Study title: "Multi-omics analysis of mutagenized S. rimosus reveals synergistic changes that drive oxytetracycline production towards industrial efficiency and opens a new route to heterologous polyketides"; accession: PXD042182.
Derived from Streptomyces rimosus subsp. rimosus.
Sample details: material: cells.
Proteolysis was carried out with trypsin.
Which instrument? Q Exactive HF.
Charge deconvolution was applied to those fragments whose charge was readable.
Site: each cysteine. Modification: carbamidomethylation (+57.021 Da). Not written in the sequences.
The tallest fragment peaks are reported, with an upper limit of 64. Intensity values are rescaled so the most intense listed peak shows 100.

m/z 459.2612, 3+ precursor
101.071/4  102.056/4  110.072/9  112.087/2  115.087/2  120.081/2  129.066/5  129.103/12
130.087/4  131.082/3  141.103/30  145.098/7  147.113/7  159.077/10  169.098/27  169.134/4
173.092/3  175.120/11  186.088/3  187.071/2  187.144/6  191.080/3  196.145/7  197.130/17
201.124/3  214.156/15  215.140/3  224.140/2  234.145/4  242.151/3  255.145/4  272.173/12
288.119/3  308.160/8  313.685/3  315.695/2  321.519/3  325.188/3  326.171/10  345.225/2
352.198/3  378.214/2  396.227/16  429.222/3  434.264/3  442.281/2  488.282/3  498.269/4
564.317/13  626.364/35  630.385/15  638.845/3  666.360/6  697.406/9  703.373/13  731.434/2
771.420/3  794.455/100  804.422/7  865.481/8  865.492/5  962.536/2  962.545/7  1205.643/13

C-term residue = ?
Lysine, symbol K.

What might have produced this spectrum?
QITAPAPAPRPEK (confidence 0.99)

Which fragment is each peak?
794.455 (y7), 626.364 (y5), 141.103 (internal AP-CO), 169.098 (internal AP), 197.130 (internal IT-H2O), 396.227 (b4-H2O), 214.156 (a2), 564.317 (b6-H2O), 129.103 (y1-H2O), 326.171 (b3-NH3), 697.406 (y6), 147.113 (y1), 145.098 (internal TA-CO), 962.545 (y9), 187.144 (internal IT-CO), 865.492 (y8), 130.087 (y1-NH3), 102.056 (immonium E), 101.071 (a1), 173.092 (internal TA), 215.140 (internal IT), 242.151 (b2), 325.188 (b3-H2O), 313.685 (y5^2+), 224.140 (b2-H2O), 112.087 (immonium R-NH3)